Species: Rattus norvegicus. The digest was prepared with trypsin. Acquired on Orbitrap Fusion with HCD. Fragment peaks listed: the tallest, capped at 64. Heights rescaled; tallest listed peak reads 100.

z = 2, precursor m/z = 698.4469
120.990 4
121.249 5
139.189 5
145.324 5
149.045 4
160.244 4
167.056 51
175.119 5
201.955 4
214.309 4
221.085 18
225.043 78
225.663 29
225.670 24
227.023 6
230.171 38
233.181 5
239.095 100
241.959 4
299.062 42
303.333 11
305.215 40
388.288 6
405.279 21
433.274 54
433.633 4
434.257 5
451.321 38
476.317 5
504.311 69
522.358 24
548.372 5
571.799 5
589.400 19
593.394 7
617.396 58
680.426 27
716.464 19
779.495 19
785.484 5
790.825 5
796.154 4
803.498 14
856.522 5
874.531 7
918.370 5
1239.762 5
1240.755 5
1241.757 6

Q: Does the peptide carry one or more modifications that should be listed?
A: Yes, it is modified: a TMTpro tag on the N-terminus and a TMTpro tag on K8.

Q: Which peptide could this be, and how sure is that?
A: {"[TMTpro]-QAIVSAAK[TMTpro]": "99%"}

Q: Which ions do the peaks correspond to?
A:
intact tag 305.22
a1 405.28
b1 433.27
y1 451.32
a2 476.32
b2 504.31
y2 522.36
a3 589.40
y3 593.39
b3 617.40
y4 680.43
b4 716.46
y5 779.50
b5-18 785.48
b5 803.50
b6-18 856.52
b6 874.53

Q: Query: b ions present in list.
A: b1, b2, b3, b4, b5 and b6.

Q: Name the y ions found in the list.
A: y1, y2, y3, y4 and y5.

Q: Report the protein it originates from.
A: Copine 3 (Cpne3, D3ZLA3), residues 534 to 541.